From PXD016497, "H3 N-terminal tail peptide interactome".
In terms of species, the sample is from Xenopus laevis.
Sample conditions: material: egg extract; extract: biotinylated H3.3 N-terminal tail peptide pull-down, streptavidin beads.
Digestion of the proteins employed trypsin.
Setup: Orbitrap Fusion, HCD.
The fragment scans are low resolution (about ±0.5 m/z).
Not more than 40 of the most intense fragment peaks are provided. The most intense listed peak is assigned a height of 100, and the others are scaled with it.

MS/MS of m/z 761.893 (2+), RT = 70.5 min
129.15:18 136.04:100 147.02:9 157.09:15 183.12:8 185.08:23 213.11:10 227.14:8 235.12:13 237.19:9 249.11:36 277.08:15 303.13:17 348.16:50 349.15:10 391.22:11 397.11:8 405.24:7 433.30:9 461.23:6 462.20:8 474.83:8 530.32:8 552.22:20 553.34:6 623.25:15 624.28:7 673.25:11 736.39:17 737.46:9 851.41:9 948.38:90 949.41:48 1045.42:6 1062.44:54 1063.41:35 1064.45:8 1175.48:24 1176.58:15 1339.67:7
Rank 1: LAYINPDLAFEEK
Certainty: 0.99
Modified residues: none
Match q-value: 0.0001
Measured neutral mass: 1521.771 Da
Residues the ladder does not order: L1-A2
Matched peaks:
mz,ion
129.15,y_1-H2O
136.04,imm(Y)
147.02,y_1
157.09,a_2
185.08,b_2
348.16,b_3
405.24,y_3
433.30,a_4
461.23,b_4
474.83,y_8 2+
552.22,y_4
553.34,y_4 13C
623.25,y_5
624.28,y_5 13C
736.39,y_6
737.46,y_6 13C
851.41,y_7
948.38,y_8
949.41,y_8 13C
1045.42,y_9-NH3
1062.44,y_9
1063.41,y_9 13C
1175.48,y_10
1176.58,y_10 13C